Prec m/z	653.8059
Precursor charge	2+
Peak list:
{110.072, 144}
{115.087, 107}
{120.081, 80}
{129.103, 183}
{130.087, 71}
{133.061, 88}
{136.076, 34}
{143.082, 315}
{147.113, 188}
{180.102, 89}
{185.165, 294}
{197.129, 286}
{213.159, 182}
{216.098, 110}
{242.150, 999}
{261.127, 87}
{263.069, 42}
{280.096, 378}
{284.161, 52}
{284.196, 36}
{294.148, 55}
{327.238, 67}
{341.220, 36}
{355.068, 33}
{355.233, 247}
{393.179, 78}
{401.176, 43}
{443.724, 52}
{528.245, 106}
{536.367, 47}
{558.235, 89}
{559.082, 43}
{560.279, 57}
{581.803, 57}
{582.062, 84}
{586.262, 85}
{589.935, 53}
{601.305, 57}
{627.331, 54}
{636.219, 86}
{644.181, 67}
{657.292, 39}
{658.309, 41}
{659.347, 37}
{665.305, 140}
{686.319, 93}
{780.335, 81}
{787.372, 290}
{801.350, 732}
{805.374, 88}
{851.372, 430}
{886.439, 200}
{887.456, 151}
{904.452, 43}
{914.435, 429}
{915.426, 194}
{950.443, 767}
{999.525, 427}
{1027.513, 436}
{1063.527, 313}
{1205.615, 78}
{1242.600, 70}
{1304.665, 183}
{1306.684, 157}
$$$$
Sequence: RAQNSEDILM[Oxidation]N
How sure: high
Theoretical neutral mass: 1305.5983 Da | Precursor error: -0.8 ppm | Bond coverage: 5 of 10 | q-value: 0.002 | From protein: Acetyl-CoA carboxylase, putative (Tb08.10K10.720, Q57YR7) | Species: Trypanosoma brucei | Peptide ends: one end was not made by the enzyme | Stretches of unproven order: R1-E6
Fragment assignments:
y1 133.061
y2-CH4SO 216.098
y2-NH3 263.069
y2 280.096
y3 393.179
b7++ 401.176
b6 686.319
b7 801.350
a8 886.439
b8 914.435
a9 999.525
b9 1027.513

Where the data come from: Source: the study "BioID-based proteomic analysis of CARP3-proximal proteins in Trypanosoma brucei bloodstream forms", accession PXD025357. Source organism: Trypanosoma brucei. Sample conditions: material: cells; time: bloodstream form. Protease for the digest: trypsin. Instrument | Q Exactive. Note that fragments of known charge are reported as if singly charged.